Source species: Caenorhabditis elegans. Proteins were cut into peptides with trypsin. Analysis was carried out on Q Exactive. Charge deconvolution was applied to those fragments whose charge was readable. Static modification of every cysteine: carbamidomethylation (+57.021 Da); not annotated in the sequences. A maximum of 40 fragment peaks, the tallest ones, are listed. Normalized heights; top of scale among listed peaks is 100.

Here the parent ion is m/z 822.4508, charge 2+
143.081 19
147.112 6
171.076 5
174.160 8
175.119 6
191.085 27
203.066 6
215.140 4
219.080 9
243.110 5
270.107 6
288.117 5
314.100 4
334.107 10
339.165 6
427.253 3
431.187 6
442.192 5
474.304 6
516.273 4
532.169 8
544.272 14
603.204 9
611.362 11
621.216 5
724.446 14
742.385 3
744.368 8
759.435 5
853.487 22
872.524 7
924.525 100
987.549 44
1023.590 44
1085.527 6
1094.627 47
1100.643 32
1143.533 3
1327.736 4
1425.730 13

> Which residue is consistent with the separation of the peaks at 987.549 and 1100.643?
Delta = 113.094; match: leucine or isoleucine (L/I) (residue mass 113.084).

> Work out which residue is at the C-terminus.
It is lysine (K).

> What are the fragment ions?
147.112: y_1
171.076: b_2-H2O
431.187: b_4
516.273: a_5
544.272: b_5
759.435: y_7
872.524: y_8
987.549: y_9
1100.643: y_10
1327.736: y_12

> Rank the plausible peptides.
{"STQNLIDLNLNTAVK": "firm"}

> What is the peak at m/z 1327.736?
Peak m/z 1327.736 -> y_12: the last 12 residues (NLIDLNLNTAVK), charge 1+.

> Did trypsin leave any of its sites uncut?
The peptide contains none.

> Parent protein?
Breast cancer type 1 susceptibility protein homolog (brc-1, B6VQ60), residues 304 to 318.

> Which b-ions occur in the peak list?
b4 and b5.